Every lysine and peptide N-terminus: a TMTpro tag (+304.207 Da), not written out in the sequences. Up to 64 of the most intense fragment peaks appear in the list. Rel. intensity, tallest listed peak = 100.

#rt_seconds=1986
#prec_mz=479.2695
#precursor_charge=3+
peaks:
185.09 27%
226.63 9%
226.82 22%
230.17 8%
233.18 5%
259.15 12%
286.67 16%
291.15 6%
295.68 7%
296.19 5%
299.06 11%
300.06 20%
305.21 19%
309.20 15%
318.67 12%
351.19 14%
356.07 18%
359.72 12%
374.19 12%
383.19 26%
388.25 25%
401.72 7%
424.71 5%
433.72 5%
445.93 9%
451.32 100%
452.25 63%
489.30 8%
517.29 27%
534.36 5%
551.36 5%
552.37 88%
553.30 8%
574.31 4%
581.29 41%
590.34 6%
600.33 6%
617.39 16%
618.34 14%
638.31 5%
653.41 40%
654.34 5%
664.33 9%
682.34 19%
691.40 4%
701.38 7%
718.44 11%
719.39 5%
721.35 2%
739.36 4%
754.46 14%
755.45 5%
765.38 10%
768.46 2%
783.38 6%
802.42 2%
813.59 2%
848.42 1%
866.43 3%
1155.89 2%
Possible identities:
1) M(+15.99)ETTTTK 99%
Molecular formula: C48[13C]14H108N10[15N]4O21S
Precursor error: -1.3 ppm
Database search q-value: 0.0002
Organism: Bdellovibrio bacteriovorus
Neutral mass: 1434.787 Da
Residues whose order the peaks leave open: none
Ion assignments: y1+ 451.32; y2+ 552.37; y3+ 653.41; y4+ 754.46; b1+ 452.25; b2+ 581.29; b3+ 682.34; b4+ 783.38; y2-H2O+ 534.36; b2-CH4SO+ 517.29; b3-CH4SO+ 618.34; b3-H2O+ 664.33; b4-CH4SO+ 719.39; b4-H2O+ 765.38; b5-H2O+ 866.43; a2+ 553.30; a3+ 654.34; cleaved tag 305.21

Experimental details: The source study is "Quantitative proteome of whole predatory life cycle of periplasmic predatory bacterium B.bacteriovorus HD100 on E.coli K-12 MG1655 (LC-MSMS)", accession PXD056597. Organism: Bdellovibrio bacteriovorus HD100. The sample: strain: HD100 and K-12 MG1655; material: cell pellet; genotype: wild type; medium: Ca/HEPES buffer. Proteolysis was carried out with trypsin. The peptides were measured on Orbitrap Fusion Lumos.